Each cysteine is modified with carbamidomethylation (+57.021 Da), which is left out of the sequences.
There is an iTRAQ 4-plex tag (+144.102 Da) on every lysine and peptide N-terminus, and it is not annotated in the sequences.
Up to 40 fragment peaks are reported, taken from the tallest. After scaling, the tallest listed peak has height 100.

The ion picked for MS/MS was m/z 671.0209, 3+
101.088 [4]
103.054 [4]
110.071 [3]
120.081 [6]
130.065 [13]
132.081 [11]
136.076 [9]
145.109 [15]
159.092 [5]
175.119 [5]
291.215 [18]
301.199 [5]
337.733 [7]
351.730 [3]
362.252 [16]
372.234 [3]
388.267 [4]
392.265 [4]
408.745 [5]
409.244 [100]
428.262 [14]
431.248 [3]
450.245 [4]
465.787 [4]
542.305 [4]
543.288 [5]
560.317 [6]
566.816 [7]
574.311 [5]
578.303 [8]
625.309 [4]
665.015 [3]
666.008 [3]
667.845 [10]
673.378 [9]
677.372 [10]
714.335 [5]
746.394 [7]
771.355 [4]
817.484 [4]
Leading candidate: VKWDISDSDVQQFR
Certainty: 99%
Molecular formula: C84[13C]6H139N23[15N]2O27 | Monoisotopic mass: 2010.0414 Da | Mass error: -0.3 ppm | Intensity explained: 53% | Cleavages seen: 8 of 13 | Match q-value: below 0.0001 | From protein: Collagen alpha-1(XIV) chain (COL14A1, Q05707) | Location: 753-766 | Neutral mass: 2010.041 Da | Stretches of unproven order: V1-W3, S6-D7, S8-D9, Q12-F13
Peaks accounted for: 175.119 -> y1, 450.245 -> y3, 578.303 -> y4, 677.372 -> y5, 351.730 -> b3++, 817.484 -> b4, 409.244 -> b4++, 465.787 -> b5++, 566.816 -> b7++, 667.845 -> b9++, 665.015 -> precursor-H2O+++, 574.311 -> internal KWD, 120.081 -> F immonium, 159.092 -> W immonium, 145.109 -> tag ion

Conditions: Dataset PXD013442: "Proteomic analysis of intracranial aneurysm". The specimen is from Homo sapiens. Sample details: material: brain vessel tissue; groups in itraq mix: control and three intracranial aneurysm subgroups (pooled). Digested with trypsin. Instrument = LTQ Orbitrap; fragmentation = HCD.